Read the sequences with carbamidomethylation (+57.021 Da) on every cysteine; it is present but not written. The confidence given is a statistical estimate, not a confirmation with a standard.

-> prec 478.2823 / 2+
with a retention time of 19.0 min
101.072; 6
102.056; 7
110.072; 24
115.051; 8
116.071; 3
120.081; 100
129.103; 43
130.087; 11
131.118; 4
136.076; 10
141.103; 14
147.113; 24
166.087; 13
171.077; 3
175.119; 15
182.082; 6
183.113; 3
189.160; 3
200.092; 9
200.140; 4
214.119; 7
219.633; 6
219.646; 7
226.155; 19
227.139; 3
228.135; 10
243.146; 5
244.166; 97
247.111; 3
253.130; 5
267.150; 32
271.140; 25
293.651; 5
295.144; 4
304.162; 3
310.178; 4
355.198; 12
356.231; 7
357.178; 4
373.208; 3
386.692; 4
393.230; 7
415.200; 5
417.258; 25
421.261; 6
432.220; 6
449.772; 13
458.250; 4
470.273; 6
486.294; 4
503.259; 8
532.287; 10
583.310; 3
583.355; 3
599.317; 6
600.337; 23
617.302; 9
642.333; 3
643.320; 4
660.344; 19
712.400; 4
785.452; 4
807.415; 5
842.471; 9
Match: LK(+114.04)NLEPK
Probability correct: 0.80
Other candidates: IK(+114.04)NLEPK - 0.20
The sequence fits with Ile and with Leu.
Measured neutral mass: 954.550 Da
Assigned peaks for the first candidate: E immonium 102.056 | y1-18 129.103 | y1-17 130.087 | y1 147.113 | y2-18 226.155 | y2-17 227.139 | y2 244.166 | y3-18 355.198 | b2 356.231 | int(NLE) 357.178 | y3 373.208 | b3 470.273 | y4 486.294 | y5-17 583.310 | b4 583.355 | int(K(+114.04)NLE) 599.317 | y5 600.337 | b5 712.400 | y6 842.471

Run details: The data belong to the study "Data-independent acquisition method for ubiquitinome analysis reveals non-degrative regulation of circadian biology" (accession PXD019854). The sample was prepared from Homo sapiens. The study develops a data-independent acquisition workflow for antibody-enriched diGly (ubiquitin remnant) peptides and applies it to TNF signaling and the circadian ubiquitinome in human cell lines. Proteins were subjected to digestion with trypsin. How were the spectra acquired? On Q Exactive, using HCD.